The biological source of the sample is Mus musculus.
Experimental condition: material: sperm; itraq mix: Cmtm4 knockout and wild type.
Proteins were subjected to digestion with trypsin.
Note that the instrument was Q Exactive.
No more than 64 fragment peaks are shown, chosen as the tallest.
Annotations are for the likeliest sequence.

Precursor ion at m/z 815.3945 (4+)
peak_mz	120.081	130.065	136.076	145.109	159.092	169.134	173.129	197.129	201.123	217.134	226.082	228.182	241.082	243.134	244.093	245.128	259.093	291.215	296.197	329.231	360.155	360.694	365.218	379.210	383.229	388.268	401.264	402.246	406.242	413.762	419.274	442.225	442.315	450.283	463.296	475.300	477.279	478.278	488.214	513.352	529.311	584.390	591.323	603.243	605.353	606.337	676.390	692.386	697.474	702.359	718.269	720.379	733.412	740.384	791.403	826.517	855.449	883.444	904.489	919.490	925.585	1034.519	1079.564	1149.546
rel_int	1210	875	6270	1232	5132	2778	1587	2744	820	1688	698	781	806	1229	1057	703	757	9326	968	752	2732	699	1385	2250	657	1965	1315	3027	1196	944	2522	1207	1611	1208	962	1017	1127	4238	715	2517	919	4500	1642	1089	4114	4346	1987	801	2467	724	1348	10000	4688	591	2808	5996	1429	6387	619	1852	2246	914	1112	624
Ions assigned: immonium F (120.081) | immonium Y (136.076) | whole tag (145.109) | immonium W (159.092) | internal PV-CO (169.134) | internal SI-CO (173.129) | internal PV (197.129) | internal SI (201.123) | internal PF-CO (217.134) | internal IE (243.134) | internal DQ (244.093) | internal PF (245.128) | y1 (291.215) | internal PVV (296.197) | internal DPF (360.155) | b2 (379.210) | internal PVVS (383.229) | y2-H2O (401.264) | y2-NH3 (402.246) | y2 (419.274) | a3 (450.283) | b3 (478.278) | internal PFDQ (488.214) | internal PFDQD (603.243) | y3 (605.353) | b4 (606.337) | y4 (676.390) | a5 (692.386) | internal PFDQDD (718.269) | b5 (720.379) | y5 (733.412) | a6 (855.449) | b6 (883.444) | y6 (919.490) | y7 (1034.519) | b8 (1079.564) | y8 (1149.546)
Candidate: [+144.1021]-SFVQNYPVVSIEDPFDQDDWGAWQK[+144.1021] - 99%
Calculated mass: 3257.5549 Da
Intensity explained: 70%
Backbone bonds with an ion: 14 of 24
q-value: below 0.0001
Organism: Mus musculus
Order taken from the database: S1-F2, P7-V8, V9-Q17